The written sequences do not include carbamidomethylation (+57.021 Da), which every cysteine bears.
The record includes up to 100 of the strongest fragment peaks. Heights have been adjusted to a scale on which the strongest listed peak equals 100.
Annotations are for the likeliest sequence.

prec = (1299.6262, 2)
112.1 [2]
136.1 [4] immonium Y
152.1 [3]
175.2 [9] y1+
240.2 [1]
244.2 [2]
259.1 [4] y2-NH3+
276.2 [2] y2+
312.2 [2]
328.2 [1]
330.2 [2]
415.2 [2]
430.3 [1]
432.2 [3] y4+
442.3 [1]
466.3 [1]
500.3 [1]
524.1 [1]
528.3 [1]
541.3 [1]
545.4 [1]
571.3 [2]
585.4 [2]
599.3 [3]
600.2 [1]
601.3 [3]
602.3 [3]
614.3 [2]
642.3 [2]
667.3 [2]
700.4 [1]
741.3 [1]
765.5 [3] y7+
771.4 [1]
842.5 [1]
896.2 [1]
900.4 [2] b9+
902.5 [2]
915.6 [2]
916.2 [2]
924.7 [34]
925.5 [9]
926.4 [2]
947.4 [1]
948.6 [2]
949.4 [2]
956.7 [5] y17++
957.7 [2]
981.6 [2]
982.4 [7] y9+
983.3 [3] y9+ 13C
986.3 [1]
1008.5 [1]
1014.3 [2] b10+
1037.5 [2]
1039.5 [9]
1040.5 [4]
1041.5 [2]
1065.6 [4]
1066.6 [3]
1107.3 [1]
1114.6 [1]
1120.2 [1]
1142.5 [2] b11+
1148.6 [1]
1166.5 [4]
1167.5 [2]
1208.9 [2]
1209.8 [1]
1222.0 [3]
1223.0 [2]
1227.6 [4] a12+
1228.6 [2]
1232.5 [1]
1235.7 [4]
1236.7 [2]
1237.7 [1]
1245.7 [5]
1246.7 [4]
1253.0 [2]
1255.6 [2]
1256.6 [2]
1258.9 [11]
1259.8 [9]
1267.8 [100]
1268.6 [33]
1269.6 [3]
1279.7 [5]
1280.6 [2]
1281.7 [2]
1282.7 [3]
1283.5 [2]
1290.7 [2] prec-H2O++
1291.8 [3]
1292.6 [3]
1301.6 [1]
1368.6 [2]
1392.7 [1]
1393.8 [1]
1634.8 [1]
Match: ASVQGEDGRNQILTM[Oxidation]GCYGIGVTR
ID confidence: fairly high, 90%
Formula: C106H176N34O38S2 | Bond coverage: 9 of 23 | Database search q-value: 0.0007 | Protein match: Proline--tRNA ligase (proS, Q8X8W2) | Residues: 427-450 | Measured neutral mass: 2597.238 Da | Residues whose order the peaks leave open: A1-D7, G8-R9, I12-M15, G16-C17, Y18-I20, G21-V22

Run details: Material from Escherichia coli was analysed. Clinical Escherichia coli and Klebsiella pneumoniae isolates were profiled by whole genome sequencing, broth microdilution susceptibility testing and shotgun proteomics to see which antimicrobial resistance proteins can be detected by LC-MS/MS and explain resistance to beta-lactams, aminoglycosides and fluoroquinolones. Protein abundances, including porins, were compared between resistant and susceptible isolates. Recorded for this sample: material: cell pellet; medium: Mueller-Hinton II broth; time: overnight culture. The peptides result from digestion with trypsin. Tandem mass spectra were obtained on Orbitrap Fusion Lumos by means of HCD fragmentation. Fragments were measured at unit resolution, so match them within 0.5 m/z.